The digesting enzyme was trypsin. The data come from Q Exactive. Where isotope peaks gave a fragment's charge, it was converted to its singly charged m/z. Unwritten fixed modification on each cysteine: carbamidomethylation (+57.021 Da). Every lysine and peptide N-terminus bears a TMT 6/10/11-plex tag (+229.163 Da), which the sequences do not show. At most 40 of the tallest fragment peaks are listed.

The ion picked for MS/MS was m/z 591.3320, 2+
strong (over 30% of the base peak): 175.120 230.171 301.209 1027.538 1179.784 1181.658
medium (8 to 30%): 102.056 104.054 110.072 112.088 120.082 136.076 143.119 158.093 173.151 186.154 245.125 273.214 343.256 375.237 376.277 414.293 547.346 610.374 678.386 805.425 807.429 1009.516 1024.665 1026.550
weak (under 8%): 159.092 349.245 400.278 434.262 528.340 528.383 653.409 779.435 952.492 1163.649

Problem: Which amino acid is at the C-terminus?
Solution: R, arginine.

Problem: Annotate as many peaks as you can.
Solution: 175.120 -> y1 +R; 375.237 -> y3 +LS; 805.425 -> y7; 434.262 -> b2 +FG; 547.346 -> b3 +L; 678.386 -> b4 +M; 807.429 -> b5 +E; 158.093 -> y1-NH3; 245.125 -> y2-NH3; 349.245 -> a1; 779.435 -> a5; 1181.658 -> p; 102.056 -> E immonium; 104.054 -> M immonium; 112.088 -> R-NH3 immonium; 120.082 -> F immonium; 230.171 -> whole tag

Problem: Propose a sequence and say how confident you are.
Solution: FGLMELSR
Reliability: 99%

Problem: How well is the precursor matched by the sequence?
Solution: The computed m/z is 591.3311; the error is therefore +1.5 ppm.

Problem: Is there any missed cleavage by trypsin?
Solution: Zero.

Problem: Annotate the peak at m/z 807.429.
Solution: mz=807.429; ion=b5; description=the first 5 residues (FGLME), charge 1+